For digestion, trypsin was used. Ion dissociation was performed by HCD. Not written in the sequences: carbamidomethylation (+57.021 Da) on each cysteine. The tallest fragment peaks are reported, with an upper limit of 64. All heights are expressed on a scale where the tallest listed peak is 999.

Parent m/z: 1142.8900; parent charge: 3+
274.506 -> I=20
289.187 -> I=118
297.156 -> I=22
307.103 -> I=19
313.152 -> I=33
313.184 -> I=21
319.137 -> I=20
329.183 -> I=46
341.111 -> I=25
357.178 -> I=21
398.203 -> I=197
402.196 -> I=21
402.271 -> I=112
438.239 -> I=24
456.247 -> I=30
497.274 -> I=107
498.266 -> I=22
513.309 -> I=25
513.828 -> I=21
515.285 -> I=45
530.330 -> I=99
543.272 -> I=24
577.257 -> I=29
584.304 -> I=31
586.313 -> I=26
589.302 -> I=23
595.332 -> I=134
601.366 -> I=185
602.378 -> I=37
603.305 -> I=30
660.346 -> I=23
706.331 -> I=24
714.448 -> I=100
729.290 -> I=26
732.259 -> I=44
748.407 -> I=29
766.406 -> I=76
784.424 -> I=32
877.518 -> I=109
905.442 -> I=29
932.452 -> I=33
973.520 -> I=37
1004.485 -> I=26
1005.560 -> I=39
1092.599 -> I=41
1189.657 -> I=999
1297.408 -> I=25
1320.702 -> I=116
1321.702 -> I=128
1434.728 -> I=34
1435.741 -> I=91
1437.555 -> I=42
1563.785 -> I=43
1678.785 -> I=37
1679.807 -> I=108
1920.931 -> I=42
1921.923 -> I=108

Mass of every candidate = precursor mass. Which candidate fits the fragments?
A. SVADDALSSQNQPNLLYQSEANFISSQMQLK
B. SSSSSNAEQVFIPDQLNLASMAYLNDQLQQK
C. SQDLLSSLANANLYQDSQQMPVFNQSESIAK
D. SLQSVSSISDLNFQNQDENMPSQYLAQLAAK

D, that is, SLQSVSSISDLNFQNQDENMPSQYLAQLAAK. Matches (b and y ions) = 1 for A, 0 for B, 0 for C and 18 for D.

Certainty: near certain, 99%
Marked peaks: 289.187 -> y_3, 402.271 -> y_4, 530.330 -> y_5, 601.366 -> y_6, 714.448 -> y_7, 877.518 -> y_8, 1005.560 -> y_9, 1092.599 -> y_10, 1189.657 -> y_11, 595.332 -> y_11²⁺, 1320.702 -> y_12, 1434.728 -> y_13, 1563.785 -> y_14, 1678.785 -> y_15, 1920.931 -> y_17, 329.183 -> b_3, 515.285 -> b_5, 1004.485 -> b_10, 513.309 -> y_5-NH3, 398.203 -> b_4-H2O, 497.274 -> b_5-H2O, 584.304 -> b_6-H2O, 784.424 -> b_8-H2O, 313.152 -> int(PSQ), 313.184 -> int(LAQ), 402.196 -> int(QSVS), 589.302 -> int(PSQYL), 1321.702 -> y_12 isotope